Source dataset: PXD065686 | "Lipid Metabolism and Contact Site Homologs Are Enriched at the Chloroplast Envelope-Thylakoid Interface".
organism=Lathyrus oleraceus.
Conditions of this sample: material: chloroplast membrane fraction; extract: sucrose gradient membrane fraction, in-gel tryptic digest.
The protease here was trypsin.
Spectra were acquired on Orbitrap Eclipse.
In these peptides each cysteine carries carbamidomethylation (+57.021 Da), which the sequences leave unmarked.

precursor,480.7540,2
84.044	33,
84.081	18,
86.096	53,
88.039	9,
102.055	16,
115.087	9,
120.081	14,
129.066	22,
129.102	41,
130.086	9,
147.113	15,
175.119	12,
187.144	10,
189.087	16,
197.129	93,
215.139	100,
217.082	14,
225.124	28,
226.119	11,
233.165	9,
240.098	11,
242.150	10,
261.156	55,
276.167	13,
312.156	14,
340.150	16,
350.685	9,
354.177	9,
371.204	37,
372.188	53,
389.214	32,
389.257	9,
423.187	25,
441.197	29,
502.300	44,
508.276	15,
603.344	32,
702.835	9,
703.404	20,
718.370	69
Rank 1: ELDTIQNK
Reliability: 99%
Molecular formula: C40H69N11O16
Precursor mass error: +1.1 ppm
Matched intensity: 71%
Bonds covered: 6 of 7
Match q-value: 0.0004
Marked peaks:
84.044	33 [imm. E-H2O],
84.081	18 [imm. K-NH3],
86.096	53 [imm. L/I],
88.039	9 [imm. D],
102.055	16 [a1],
115.087	9 [none],
120.081	14 [none],
129.066	22 [none],
129.102	41 [y1-H2O],
130.086	9 [y1-NH3],
147.113	15 [y1],
175.119	12 [none],
187.144	10 [none],
189.087	16 [internal DT-CO],
197.129	93 [none],
215.139	100 [a2],
217.082	14 [internal DT],
225.124	28 [b2-H2O],
226.119	11 [none],
233.165	9 [none],
240.098	11 [none],
242.150	10 [internal IQ],
261.156	55 [y2],
276.167	13 [none],
312.156	14 [none],
340.150	16 [b3-H2O],
350.685	9 [y6-H2O++],
354.177	9 [none],
371.204	37 [y3-H2O],
372.188	53 [y3-NH3],
389.214	32 [y3],
389.257	9 [none],
423.187	25 [none],
441.197	29 [b4-H2O],
502.300	44 [y4],
508.276	15 [none],
603.344	32 [y5],
702.835	9 [none],
703.404	20 [none],
718.370	69 [y6]